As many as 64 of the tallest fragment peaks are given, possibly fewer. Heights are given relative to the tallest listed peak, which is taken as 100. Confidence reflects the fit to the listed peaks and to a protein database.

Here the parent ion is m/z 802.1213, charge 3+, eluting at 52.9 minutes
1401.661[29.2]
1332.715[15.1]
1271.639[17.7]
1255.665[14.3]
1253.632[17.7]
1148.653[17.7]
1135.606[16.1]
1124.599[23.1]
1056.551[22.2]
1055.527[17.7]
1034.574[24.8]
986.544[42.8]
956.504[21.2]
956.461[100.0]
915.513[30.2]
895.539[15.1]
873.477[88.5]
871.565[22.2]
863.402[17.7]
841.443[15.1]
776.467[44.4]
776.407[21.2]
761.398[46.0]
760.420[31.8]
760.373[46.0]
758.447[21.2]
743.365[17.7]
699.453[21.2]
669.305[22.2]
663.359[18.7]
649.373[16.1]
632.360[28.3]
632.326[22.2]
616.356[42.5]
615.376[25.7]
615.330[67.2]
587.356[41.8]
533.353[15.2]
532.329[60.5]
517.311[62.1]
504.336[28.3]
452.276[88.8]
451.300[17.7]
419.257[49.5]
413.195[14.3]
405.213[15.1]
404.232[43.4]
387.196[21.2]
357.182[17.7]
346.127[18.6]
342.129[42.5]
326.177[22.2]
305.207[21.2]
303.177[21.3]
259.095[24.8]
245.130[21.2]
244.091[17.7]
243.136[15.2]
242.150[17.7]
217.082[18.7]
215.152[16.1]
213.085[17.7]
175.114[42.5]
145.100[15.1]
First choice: [iTRAQ8plex]-NIPFFPDLQITDQVALLR - good, 90%
Mods: an iTRAQ 8-plex tag on the N-terminus
Calculated mass: 2403.3469 Da
Precursor mass error: -2.0 ppm
Intensity explained: 15%
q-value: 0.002
From protein: Nuclear receptor subfamily 2 group F member 2 (NR2F2, A0ABI7WJF9)
Protein's organism: Felis catus
Observed mass: 2403.342 Da
Order not fixed by the main ion series: P3-F4, F5-D7, L8-I10, T11-D12, Q13-R18
Fragment ions: b1 (419.257); a2 (504.336); b2 (532.329); y6 (699.453); b4-H2O (758.447); b4 (776.467); y8 (915.513); b7 (1135.606)

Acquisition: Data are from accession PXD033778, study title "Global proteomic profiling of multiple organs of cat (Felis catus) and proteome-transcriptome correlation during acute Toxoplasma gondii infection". Sample from Felis catus. Sample conditions: time: 7 days post-infection. The proteins had been digested by trypsin. Measured on TripleTOF 5600.